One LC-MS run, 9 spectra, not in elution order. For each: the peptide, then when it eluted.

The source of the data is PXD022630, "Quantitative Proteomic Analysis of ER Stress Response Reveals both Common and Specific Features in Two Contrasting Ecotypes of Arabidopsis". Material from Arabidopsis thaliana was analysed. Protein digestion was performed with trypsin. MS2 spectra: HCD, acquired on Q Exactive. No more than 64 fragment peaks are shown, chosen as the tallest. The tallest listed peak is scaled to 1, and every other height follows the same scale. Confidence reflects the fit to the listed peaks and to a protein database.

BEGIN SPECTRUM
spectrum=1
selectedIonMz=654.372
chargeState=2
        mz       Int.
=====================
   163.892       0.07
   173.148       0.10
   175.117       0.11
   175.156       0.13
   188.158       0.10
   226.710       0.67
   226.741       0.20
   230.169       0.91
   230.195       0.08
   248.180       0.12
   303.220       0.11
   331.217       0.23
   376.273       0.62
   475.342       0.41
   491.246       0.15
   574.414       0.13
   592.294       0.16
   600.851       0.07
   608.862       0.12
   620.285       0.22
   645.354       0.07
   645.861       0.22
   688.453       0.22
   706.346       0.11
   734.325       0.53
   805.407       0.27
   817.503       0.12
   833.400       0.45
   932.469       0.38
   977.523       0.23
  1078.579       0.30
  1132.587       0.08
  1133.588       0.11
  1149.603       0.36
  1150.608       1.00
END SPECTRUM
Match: [+229.1629]-TC[+57.0215]ENVVK[+229.1629]
How sure: very high
Peaks accounted for: 230.17: tag ion, 303.22: a1, 331.22: b1, 376.27: y1, 475.34: y2, 491.25: b2, 574.41: y3, 592.29: a3, 620.29: b3, 645.86: parent-17^2, 688.45: y4, 706.35: a4, 734.33: b4, 805.41: a5, 817.50: y5, 833.40: b5, 932.47: b6, 977.52: y6
Retention time: 9.7 min

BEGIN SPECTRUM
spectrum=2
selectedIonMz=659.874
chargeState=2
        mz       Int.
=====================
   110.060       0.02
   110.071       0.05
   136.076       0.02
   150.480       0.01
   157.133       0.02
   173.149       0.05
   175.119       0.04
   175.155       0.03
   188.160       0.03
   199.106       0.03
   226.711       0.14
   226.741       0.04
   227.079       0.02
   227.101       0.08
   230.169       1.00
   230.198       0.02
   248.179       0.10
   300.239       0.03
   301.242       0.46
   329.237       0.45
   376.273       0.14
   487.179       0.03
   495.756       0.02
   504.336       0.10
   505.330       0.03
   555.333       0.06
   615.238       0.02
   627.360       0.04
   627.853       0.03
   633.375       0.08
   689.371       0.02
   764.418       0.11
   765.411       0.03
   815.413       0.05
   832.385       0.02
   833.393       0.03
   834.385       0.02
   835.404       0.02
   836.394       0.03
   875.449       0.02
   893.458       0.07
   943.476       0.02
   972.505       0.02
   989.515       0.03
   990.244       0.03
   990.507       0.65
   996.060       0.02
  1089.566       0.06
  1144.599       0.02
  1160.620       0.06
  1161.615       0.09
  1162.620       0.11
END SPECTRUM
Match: [+229.1629]-VPEMEQK[+229.1629]
How sure: very high
Peaks accounted for: 199.11: int PE-28, 227.10: int PE, 230.17: tag ion, 301.24: a1, 329.24: b1, 376.27: y1, 487.18: int PEME, 495.76: y6^2, 504.34: y2, 505.33: y2 isotope, 555.33: b3, 615.24: int PEMEQ, 633.38: y3, 764.42: y4, 765.41: y4 isotope, 815.41: b5, 875.45: y5-18, 893.46: y5, 943.48: b6, 972.51: y6-18, 990.51: y6
Retention time: 15.8 min

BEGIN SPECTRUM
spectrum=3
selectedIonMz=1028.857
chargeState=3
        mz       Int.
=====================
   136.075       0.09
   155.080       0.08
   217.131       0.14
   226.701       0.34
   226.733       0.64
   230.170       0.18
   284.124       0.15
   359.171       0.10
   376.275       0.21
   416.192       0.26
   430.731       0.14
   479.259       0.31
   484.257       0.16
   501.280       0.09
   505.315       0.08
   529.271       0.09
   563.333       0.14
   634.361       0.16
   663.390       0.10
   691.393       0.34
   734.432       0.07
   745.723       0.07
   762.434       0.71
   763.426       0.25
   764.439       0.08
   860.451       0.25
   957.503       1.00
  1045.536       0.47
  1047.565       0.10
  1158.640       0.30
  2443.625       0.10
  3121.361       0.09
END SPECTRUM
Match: [+229.1629]-FSVQAPGEIPFNGIYYDPPEEEK[+229.1629]
How sure: very high
Peaks accounted for: 136.08: Y immonium, 155.08: int PG, 230.17: tag ion, 284.12: int PGE, 359.17: int PFN, 376.28: y1, 416.19: int PFNG, 430.73: y5^2, 479.26: y6^2, 505.32: y2, 529.27: int PFNGI, 563.33: b3, 634.36: y3, 691.39: b4, 734.43: a5, 762.43: b5, 763.43: b5 isotope, 764.44: b5 2nd isotope, 860.45: y5, 957.50: y6, 1045.54: b8, 1158.64: b9
Retention time: 44.4 min

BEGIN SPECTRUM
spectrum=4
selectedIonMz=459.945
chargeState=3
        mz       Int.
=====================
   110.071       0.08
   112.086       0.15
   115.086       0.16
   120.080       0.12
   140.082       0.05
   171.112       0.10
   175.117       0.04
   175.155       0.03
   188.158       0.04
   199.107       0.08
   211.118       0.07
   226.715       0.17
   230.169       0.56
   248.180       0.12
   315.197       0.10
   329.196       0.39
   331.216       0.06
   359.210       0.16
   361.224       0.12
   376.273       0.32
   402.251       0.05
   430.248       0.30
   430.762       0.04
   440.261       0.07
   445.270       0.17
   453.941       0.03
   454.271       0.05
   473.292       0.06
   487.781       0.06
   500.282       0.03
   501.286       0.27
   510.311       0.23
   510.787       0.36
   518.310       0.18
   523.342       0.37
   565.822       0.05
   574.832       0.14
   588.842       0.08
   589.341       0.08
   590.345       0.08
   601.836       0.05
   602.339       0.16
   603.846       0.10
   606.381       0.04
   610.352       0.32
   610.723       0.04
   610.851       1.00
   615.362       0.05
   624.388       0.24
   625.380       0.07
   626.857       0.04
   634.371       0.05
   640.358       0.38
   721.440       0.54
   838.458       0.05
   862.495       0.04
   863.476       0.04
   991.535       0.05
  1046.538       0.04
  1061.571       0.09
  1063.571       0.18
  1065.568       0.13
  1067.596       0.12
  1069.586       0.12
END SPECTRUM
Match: [+229.1629]-EAARPTFK[+229.1629]
How sure: very high
Peaks accounted for: 112.09: R-17 immonium, 120.08: F immonium, 230.17: tag ion, 329.20: b4^2, 331.22: a1, 359.21: b1, 361.22: y4^2, 376.27: y1, 402.25: a2, 430.25: b2, 430.76: y5-17^2, 453.94: parent-18^3, 454.27: parent-17^3, 473.29: a3, 501.29: b3, 510.31: y7^2, 523.34: y2, 606.38: y3-18, 624.39: y3, 640.36: b4-17, 721.44: y4, 838.46: b6-17
Retention time: 9.3 min

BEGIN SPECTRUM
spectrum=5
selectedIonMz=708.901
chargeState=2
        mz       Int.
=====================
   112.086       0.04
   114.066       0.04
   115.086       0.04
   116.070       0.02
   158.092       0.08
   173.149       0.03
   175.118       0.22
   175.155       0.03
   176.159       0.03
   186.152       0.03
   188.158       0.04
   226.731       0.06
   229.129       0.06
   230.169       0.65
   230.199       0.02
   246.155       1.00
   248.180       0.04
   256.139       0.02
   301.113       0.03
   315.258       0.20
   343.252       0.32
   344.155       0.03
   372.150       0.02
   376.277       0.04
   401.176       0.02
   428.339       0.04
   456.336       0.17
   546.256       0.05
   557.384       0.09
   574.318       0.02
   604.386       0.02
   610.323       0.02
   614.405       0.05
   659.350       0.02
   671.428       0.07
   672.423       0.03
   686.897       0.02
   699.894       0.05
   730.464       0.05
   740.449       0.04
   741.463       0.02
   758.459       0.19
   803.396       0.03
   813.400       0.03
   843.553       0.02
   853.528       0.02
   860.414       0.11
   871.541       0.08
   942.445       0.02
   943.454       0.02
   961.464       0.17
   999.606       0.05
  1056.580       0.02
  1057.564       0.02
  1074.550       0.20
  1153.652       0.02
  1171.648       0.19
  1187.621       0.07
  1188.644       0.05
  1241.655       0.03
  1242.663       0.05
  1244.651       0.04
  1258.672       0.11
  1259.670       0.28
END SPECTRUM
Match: [+229.1629]-LLTGGSLQGDAR
How sure: very high
Peaks accounted for: 112.09: R-17 immonium, 158.09: y1-17, 175.12: y1, 229.13: y2-17, 230.17: tag ion, 246.16: y2, 301.11: int QGD, 315.26: a1, 343.25: b1, 344.16: y3-17, 372.15: int QGDA, 401.18: y4-17, 428.34: a2, 456.34: b2, 546.26: y5, 557.38: b3, 614.41: b4, 659.35: y6, 671.43: b5, 672.42: b5 isotope, 699.89: parent-18^2, 730.46: a6, 740.45: b6-18, 741.46: b6-18 isotope, 758.46: b6, 803.40: y8, 843.55: a7, 853.53: b7-18, 860.41: y9, 871.54: b7, 943.45: y10-18, 961.46: y10, 999.61: b8, 1074.55: y11, 1171.65: b10
Retention time: 20.3 min

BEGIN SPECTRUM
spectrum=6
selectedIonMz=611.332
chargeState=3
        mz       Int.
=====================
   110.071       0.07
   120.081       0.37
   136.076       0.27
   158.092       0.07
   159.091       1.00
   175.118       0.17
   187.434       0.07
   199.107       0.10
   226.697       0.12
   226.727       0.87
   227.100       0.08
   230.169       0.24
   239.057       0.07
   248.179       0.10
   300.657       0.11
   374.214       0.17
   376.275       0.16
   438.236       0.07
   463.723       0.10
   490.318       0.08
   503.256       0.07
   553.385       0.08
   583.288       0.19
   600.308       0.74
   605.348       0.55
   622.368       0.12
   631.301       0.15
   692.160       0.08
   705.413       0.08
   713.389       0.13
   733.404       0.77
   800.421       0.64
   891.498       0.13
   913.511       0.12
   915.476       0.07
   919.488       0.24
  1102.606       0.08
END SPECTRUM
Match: [+229.1629]-LFDQWLSLPEAQR
How sure: very high
Peaks accounted for: 120.08: F immonium, 158.09: y1-17, 159.09: W immonium, 175.12: y1, 199.11: int PE-28, 227.10: int PE, 230.17: tag ion, 300.66: y5^2, 374.21: y3, 490.32: b2, 503.26: y4, 583.29: y5-17, 600.31: y5, 605.35: b3, 705.41: a4, 713.39: y6, 733.40: b4, 800.42: y7, 891.50: a5, 913.51: y8, 919.49: b5
Retention time: 46.5 min

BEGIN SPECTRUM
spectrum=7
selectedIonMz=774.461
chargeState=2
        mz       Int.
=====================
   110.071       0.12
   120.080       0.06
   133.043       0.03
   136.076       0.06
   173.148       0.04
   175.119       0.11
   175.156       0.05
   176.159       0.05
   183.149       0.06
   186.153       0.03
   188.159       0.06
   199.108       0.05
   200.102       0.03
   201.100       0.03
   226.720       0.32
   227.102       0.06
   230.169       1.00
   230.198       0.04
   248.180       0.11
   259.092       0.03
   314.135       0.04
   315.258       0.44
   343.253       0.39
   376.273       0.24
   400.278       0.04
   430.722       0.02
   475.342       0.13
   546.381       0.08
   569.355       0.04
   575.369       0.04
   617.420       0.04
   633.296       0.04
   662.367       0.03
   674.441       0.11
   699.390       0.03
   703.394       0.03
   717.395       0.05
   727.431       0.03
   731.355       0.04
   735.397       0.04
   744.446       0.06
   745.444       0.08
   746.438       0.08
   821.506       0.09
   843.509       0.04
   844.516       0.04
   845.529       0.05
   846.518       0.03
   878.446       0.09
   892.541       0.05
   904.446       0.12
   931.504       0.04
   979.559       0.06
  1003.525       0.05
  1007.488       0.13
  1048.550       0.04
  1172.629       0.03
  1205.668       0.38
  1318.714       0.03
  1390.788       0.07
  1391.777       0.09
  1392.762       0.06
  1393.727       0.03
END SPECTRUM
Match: [+229.1629]-IPESAFGAAVK[+229.1629]
How sure: very high
Peaks accounted for: 120.08: F immonium, 200.10: int GAA, 230.17: tag ion, 314.14: int PES, 315.26: a1, 343.25: b1, 376.27: y1, 475.34: y2, 546.38: y3, 569.36: b3, 617.42: y4, 674.44: y5, 727.43: b5, 821.51: y6, 892.54: y7, 931.50: b7, 979.56: y8, 1172.63: b10, 1205.67: y10
Retention time: 30.1 min

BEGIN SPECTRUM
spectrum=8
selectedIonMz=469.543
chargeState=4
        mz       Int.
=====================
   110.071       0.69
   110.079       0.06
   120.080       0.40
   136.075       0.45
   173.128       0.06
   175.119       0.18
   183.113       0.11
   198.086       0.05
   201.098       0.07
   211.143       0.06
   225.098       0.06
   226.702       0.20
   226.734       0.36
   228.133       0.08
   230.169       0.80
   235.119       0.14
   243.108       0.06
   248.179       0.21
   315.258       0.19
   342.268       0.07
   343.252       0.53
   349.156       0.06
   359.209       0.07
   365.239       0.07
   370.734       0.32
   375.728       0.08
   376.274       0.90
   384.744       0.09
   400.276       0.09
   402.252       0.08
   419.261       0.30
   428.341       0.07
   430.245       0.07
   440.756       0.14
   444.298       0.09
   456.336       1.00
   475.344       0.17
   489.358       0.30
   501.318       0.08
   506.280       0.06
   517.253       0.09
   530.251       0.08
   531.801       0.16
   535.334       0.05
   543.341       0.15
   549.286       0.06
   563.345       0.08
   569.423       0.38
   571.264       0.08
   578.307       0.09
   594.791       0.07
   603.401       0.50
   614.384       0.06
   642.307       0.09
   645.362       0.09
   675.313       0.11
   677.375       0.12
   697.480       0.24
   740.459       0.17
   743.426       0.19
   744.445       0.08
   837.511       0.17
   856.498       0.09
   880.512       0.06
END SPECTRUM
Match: [+229.1629]-ILLQVQNPHNIK[+229.1629]
How sure: very high
Peaks accounted for: 110.07: H immonium, 228.13: int QV, 230.17: tag ion, 235.12: int PH, 243.11: int QN, 315.26: a1, 343.25: b1, 349.16: int NPH, 370.73: y4^2, 376.27: y1, 419.26: y5^2, 428.34: a2, 456.34: b2, 489.36: y2, 531.80: y7-17^2, 569.42: b3, 603.40: y3, 645.36: y9-17^2, 697.48: b4, 740.46: y4, 837.51: y5
Retention time: 26.7 min

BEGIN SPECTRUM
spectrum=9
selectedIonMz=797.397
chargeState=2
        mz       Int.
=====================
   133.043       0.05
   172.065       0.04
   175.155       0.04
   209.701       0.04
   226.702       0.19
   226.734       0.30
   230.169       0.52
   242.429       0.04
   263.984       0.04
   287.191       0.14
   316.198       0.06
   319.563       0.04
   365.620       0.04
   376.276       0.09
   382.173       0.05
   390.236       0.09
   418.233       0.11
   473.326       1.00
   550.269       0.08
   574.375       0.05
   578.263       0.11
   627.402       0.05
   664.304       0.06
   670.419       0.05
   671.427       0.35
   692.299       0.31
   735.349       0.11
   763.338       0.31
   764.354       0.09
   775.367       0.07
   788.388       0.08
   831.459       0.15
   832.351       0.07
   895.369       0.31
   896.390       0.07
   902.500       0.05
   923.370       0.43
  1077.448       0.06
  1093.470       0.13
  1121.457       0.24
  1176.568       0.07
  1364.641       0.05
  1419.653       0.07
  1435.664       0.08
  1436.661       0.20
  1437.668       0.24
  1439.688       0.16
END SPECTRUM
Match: [+229.1629]-GMC[+57.0215]NAC[+57.0215]PTPK[+229.1629]
How sure: very high
Peaks accounted for: 133.04: C(cam) immonium, 230.17: tag ion, 287.19: b1, 376.28: y1, 390.24: a2, 418.23: b2, 473.33: y2, 550.27: a3, 574.38: y3, 578.26: b3, 664.30: a4, 671.43: y4, 692.30: b4, 735.35: a5, 763.34: b5, 764.35: b5 isotope, 788.39: parent-18^2, 831.46: y5, 895.37: a6, 902.50: y6, 923.37: b6, 1093.47: a8, 1121.46: b8, 1176.57: y8
Retention time: 10.0 min